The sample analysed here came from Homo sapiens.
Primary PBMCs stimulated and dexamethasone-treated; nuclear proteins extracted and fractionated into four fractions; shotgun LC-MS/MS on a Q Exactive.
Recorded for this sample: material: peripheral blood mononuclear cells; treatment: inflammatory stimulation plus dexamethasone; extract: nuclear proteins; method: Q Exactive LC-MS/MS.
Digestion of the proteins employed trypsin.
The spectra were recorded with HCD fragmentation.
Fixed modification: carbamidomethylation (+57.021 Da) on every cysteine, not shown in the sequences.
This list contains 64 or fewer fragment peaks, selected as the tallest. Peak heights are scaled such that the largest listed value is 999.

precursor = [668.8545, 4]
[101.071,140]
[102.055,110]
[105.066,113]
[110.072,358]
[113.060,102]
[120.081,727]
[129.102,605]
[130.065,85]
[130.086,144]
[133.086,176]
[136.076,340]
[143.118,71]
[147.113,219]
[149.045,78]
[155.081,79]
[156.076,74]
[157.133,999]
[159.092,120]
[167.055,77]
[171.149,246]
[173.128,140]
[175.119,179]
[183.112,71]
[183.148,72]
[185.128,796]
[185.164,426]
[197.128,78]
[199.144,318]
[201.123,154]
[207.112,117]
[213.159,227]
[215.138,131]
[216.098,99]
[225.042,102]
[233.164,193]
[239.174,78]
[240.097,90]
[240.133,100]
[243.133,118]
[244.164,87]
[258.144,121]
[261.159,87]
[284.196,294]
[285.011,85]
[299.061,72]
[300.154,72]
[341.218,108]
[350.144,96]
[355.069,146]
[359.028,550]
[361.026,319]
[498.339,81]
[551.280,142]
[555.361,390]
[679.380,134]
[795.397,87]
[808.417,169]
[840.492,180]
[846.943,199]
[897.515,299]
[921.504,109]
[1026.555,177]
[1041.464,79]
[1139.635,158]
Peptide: AIVLFSPDHPGLTSTSQIEKFQEK
Probability correct: 90%
Modified residues: none
Calculated mass: 2671.3857 Da
Bond coverage: 8 of 23
Source protein: Nuclear receptor subfamily 2 group C member 2 (NR2C2, P49116)
Residues: 497-520
Organism: Homo sapiens
Precursor neutral mass: 2671.389 Da
Peak assignments: 157.133 (a2); 185.128 (b2); 120.081 (imm F); 129.102 (y1-H2O); 110.072 (imm H); 284.196 (b3); 147.113 (y1); 846.943 (y15 2+); 808.417 (y6); 130.086 (y1-NH3); 551.280 (y4); 101.071 (imm Q); 679.380 (y5); 258.144 (y2-H2O); 102.055 (imm E); 921.504 (y7); 350.144 (int. PDH)